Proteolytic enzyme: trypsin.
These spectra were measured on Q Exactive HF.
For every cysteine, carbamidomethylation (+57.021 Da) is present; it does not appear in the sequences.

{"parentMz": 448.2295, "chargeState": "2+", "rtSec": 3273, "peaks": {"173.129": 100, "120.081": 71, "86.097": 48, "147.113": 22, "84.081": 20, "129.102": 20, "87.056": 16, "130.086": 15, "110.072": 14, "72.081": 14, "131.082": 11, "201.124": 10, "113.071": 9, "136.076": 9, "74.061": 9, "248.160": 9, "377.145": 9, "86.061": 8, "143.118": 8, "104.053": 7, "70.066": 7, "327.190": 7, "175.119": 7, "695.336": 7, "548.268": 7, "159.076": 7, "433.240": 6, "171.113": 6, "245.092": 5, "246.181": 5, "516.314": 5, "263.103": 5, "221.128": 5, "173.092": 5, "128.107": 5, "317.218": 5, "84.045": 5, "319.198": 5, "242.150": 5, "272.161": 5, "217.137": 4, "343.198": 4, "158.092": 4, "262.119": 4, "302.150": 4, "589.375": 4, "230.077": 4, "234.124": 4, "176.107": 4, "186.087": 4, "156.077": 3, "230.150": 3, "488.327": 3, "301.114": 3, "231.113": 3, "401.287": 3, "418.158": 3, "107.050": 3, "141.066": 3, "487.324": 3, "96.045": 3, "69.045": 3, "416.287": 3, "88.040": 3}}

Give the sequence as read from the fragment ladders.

A neutral mass of 894.444 Da follows from the precursor at m/z 448.2295 with charge 2+.

y fragments, read from the C-terminus, starting with one water and one proton (19.018):
y1 147.113: +128.095 = K
y2 248.160: +101.047 = T
y3 319.198: +71.038 = A
y4 433.240: +114.042 = N
y5 548.268: +115.028 = D
y6 695.336: +147.068 = F
Spacing between the final y ion and MH+: 200.12 = a gap consistent with L/I + S, or T + V

Reading, N- to C-terminus: {200.12}FDNATK (unresolved stretches are given as masses).

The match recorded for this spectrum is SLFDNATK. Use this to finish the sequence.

SL weighs 200.116, for the gap of 200.12.
Its calculated mass is 894.445 Da, and the precursor gives 894.444.

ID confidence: very high
Interpreted peaks:
147.113,y1 +K
248.160,y2 +T
319.198,y3 +A
433.240,y4 +N
548.268,y5 +D
695.336,y6 +F
201.124,b2 +SL
129.102,y1-H2O
130.086,y1-NH3
230.150,y2-H2O
173.129,a2
158.092,NA-CO internal
173.092,AT internal
186.087,NA internal
230.077,DN internal
263.103,FD internal
301.114,DNA internal
377.145,FDN internal
74.061,imm(T)
84.081,imm(K-NH3)
86.097,imm(L/I)
87.056,imm(N)
88.040,imm(D)
120.081,imm(F)